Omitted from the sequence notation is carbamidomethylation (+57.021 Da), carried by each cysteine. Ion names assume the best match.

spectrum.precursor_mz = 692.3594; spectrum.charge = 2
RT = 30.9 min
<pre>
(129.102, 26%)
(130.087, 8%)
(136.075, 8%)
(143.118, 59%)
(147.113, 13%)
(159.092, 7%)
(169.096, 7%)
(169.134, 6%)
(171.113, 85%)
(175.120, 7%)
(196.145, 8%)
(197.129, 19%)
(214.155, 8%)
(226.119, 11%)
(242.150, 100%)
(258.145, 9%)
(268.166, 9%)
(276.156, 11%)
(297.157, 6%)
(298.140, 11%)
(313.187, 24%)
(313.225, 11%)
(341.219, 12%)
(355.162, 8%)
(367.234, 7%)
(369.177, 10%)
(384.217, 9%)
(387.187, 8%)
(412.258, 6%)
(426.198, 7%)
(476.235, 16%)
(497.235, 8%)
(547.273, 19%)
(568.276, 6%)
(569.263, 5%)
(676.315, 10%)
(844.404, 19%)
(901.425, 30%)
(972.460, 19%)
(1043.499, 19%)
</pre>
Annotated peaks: 147.113 [y1 +K], 276.156 [y2 +E], 476.235 [y4 +AE], 547.273 [y5 +A], 676.315 [y6 +E], 844.404 [y8 +PA], 901.425 [y9 +G], 972.460 [y10 +A], 1043.499 [y11 +A], 171.113 [b2 +AV], 242.150 [b3 +A], 341.219 [b4 +V], 412.258 [b5 +A], 129.102 [y1-H2O], 130.087 [y1-NH3], 258.145 [y2-H2O], 387.187 [y3-H2O], 143.118 [a2], 214.155 [a3], 313.225 [a4], 169.096 [PA internal], 226.119 [AGP internal], 297.157 [AAGP internal], 298.140 [PAE internal], 313.187 [AVAA internal], 355.162 [GPAE internal], 369.177 [PAEA internal]
Peptide candidates:
1) AVAVAAGPAEAAEEK	99%
Mods: none | Monoisotopic mass: 1382.7042 Da | Bonds covered: 11 of 14 | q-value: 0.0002 | From protein: Large ribosomal subunit protein bL12 (rplL, B4EYV0) | Measured neutral mass: 1382.704 Da | Cleavage: one end was not made by the enzyme | Residues whose order the peaks leave open: A1-V2, P8-A9, A12-E13

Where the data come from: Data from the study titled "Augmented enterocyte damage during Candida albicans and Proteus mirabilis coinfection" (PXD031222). Species in the dataset: Candida albicans and Proteus mirabilis HI4320. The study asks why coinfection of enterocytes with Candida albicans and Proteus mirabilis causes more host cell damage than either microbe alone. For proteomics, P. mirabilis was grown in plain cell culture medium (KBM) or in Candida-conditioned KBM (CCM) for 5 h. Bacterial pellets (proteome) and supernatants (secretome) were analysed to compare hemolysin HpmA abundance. Cleaved with trypsin. The spectra were recorded on Q Exactive HF.